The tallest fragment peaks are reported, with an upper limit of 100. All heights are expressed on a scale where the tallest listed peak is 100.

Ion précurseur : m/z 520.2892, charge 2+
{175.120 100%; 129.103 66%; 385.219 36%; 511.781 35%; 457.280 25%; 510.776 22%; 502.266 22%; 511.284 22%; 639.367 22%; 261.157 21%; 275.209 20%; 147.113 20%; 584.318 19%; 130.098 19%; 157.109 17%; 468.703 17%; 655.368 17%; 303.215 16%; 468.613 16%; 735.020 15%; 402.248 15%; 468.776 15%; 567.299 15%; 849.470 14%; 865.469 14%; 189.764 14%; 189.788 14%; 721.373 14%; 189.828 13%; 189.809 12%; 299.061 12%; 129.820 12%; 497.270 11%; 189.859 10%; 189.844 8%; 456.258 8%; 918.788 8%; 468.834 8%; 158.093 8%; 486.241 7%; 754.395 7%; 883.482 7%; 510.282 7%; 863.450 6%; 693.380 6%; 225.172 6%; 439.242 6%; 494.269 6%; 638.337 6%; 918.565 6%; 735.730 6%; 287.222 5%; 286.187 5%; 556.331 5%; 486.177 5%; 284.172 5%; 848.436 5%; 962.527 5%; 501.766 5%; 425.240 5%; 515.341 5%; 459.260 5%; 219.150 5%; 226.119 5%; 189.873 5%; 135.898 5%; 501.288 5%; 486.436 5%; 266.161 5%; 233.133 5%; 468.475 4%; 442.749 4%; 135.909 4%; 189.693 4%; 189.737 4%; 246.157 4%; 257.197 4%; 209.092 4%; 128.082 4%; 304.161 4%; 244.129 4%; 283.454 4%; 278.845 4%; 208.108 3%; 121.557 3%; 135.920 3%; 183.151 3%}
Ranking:
  RIDAQH(ox)KR (0.35)
  something unlisted (0.65)
Fragment ions: 157.109 [y1-H2O], 158.093 [y1-NH3], 175.120 [y1], 286.187 [y2-NH3], 303.215 [y2], 385.219 [b3], 439.242 [y3-NH3], 456.258 [b4], 511.284 [precursor-H2O 2+], 511.781 [precursor-NH3 2+], 584.318 [b5], 638.337 [y5-NH3], 655.368 [y5], 848.436 [b7-NH3], 865.469 [b7], 883.482 [y7]

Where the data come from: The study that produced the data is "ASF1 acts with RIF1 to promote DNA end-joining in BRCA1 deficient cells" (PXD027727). The sample analysed here came from Homo sapiens. The sample: strain: HEK293T; material: cells; genotype: SFB tag knock-in at endogenous RIF1 N-terminus; treatment: bait: SFB-RIF1; extract: soluble fraction, tandem affinity purification. The peptides come from proteins digested with trypsin. Tandem mass spectra were obtained on Q Exactive HF by means of HCD fragmentation.